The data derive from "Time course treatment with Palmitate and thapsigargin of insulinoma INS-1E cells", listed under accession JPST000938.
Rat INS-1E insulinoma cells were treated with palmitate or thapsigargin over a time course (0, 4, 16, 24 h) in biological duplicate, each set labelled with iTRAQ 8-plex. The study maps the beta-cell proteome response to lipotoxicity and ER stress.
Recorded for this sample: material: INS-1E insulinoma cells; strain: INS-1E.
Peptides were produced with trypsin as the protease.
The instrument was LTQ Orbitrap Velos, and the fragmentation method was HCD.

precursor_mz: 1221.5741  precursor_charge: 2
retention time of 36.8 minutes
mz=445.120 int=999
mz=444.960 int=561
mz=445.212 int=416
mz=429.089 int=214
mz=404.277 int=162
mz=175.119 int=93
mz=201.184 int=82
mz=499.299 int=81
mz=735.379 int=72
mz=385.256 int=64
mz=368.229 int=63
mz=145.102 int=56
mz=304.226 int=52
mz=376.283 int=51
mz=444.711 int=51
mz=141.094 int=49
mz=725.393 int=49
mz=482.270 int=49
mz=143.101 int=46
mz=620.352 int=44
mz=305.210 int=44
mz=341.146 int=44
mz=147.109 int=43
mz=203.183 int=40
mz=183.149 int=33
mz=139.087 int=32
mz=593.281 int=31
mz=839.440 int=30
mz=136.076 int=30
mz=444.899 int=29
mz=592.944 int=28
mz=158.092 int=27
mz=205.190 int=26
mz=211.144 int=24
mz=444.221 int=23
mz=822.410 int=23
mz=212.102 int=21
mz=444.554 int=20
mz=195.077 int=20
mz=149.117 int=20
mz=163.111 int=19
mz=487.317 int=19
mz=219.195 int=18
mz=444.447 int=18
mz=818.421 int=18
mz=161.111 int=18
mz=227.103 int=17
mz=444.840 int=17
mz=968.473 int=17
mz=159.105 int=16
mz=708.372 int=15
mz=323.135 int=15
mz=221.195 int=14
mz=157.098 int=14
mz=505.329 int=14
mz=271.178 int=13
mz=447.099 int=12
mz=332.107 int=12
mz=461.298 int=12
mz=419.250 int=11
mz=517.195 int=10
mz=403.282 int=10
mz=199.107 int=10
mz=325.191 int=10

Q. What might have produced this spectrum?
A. [iTRAQ8plex]-VTDDM[Oxidation]YAEQTENPENPLR [0.99]

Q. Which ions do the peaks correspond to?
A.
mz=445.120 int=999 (?)
mz=444.960 int=561 (?)
mz=445.212 int=416 (?)
mz=429.089 int=214 (?)
mz=404.277 int=162 (b1)
mz=175.119 int=93 (y1)
mz=201.184 int=82 (?)
mz=499.299 int=81 (y4)
mz=735.379 int=72 (b4)
mz=385.256 int=64 (y3)
mz=368.229 int=63 (y3-NH3)
mz=145.102 int=56 (?)
mz=304.226 int=52 (?)
mz=376.283 int=51 (a1)
mz=444.711 int=51 (?)
mz=141.094 int=49 (?)
mz=725.393 int=49 (y6)
mz=482.270 int=49 (y4-NH3)
mz=143.101 int=46 (?)
mz=620.352 int=44 (b3)
mz=305.210 int=44 (tag ion)
mz=341.146 int=44 (int ENP)
mz=147.109 int=43 (?)
mz=203.183 int=40 (?)
mz=183.149 int=33 (?)
mz=139.087 int=32 (?)
mz=593.281 int=31 (?)
mz=839.440 int=30 (y7)
mz=136.076 int=30 (immonium Y)
mz=444.899 int=29 (?)
mz=592.944 int=28 (?)
mz=158.092 int=27 (y1-NH3)
mz=205.190 int=26 (?)
mz=211.144 int=24 (?)
mz=444.221 int=23 (?)
mz=822.410 int=23 (y7-NH3)
mz=212.102 int=21 (?)
mz=444.554 int=20 (?)
mz=195.077 int=20 (?)
mz=149.117 int=20 (?)
mz=163.111 int=19 (?)
mz=487.317 int=19 (b2-H2O)
mz=219.195 int=18 (?)
mz=444.447 int=18 (?)
mz=818.421 int=18 (b5-CH4SO)
mz=161.111 int=18 (?)
mz=227.103 int=17 (?)
mz=444.840 int=17 (?)
mz=968.473 int=17 (y8)
mz=159.105 int=16 (?)
mz=708.372 int=15 (y6-NH3)
mz=323.135 int=15 (int ENP-H2O)
mz=221.195 int=14 (?)
mz=157.098 int=14 (?)
mz=505.329 int=14 (b2)
mz=271.178 int=13 (y2-NH3)
mz=447.099 int=12 (?)
mz=332.107 int=12 (int TDD)
mz=461.298 int=12 (?)
mz=419.250 int=11 (?)
mz=517.195 int=10 (?)
mz=403.282 int=10 (?)
mz=199.107 int=10 (?)
mz=325.191 int=10 (int NPL)